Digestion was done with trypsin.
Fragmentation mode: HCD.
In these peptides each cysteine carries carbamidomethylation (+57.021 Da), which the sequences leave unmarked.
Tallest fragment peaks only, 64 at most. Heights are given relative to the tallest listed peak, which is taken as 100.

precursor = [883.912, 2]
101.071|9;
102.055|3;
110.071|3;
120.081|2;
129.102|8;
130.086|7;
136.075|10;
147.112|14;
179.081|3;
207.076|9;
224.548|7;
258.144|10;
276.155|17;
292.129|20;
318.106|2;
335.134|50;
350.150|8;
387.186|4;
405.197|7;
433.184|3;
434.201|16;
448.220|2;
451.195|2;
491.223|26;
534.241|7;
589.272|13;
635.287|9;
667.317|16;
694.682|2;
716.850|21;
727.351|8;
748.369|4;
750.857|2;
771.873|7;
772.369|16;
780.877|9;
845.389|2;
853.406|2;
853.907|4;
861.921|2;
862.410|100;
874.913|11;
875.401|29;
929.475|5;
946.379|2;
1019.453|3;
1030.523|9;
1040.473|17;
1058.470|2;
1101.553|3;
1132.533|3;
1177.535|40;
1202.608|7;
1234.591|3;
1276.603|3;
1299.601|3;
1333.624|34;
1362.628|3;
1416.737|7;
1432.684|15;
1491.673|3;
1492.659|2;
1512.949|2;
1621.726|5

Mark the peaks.
y1 at 147.112, y2 at 276.155, y3 at 405.197, y4 at 534.241, y5 at 635.287, y6 at 748.369, y8 at 1040.473, y9 at 1177.535, y9^2+ at 589.272, y10 at 1276.603, y11 at 1333.624, y11^2+ at 667.317, y12 at 1432.684, y12^2+ at 716.850, y13^2+ at 780.877, b1 at 207.076, b2 at 335.134, b3 at 434.201, b4 at 491.223, b6 at 727.351, b8 at 1019.453, b9 at 1132.533, b11 at 1362.628, b12 at 1491.673, y1-H2O at 129.102, y1-NH3 at 130.086, y2-H2O at 258.144, y3-H2O at 387.186, y13-H2O^2+ at 771.873, y13-NH3^2+ at 772.369, b2-NH3 at 318.106, a1 at 179.081, precursor-H2O^2+ at 874.913, precursor-NH3^2+ at 875.401, Q immonium at 101.071, E immonium at 102.055, H immonium at 110.071, Y immonium at 136.075

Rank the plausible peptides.
[Carbamyl]-YQVGVHYELTEEEK
Match probability: 0.99
Alternative assignments: none found

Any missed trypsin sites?
Zero missed sites.